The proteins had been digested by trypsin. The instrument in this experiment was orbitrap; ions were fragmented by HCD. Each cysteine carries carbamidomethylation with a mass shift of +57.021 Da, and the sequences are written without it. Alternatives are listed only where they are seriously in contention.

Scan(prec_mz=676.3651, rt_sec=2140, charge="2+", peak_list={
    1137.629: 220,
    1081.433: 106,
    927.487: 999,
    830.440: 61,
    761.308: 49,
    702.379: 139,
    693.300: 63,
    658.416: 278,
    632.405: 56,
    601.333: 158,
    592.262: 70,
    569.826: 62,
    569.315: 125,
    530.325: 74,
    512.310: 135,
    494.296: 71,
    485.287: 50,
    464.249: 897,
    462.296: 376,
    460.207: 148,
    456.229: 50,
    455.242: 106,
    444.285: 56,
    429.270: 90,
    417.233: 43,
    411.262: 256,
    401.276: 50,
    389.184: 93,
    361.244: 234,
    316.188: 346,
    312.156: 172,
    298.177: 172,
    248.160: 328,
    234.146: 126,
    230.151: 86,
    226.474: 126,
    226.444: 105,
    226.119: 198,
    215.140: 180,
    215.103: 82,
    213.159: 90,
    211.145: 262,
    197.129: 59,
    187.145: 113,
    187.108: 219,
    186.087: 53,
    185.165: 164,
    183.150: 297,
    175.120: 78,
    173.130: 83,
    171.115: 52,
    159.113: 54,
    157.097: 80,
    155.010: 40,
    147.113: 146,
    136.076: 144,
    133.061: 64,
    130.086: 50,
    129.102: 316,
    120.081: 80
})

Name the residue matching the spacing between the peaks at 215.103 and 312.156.
The match is proline (P): gap 97.053, residue mass 97.053.

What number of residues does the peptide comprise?
Length: 12 residues.

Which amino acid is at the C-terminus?
It is arginine (R).

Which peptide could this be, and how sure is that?
DVPLPQTPDTLR
Reliability: very high, 99%

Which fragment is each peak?
175.120 = y1; 601.333 = y5; 702.379 = y6; 830.440 = y7; 927.487 = y8; 464.249 = y8(2+); 1137.629 = y10; 569.315 = y10(2+); 215.103 = b2; 312.156 = b3; 455.242 = y8-18(2+); 187.108 = a2

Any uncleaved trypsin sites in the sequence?
None present.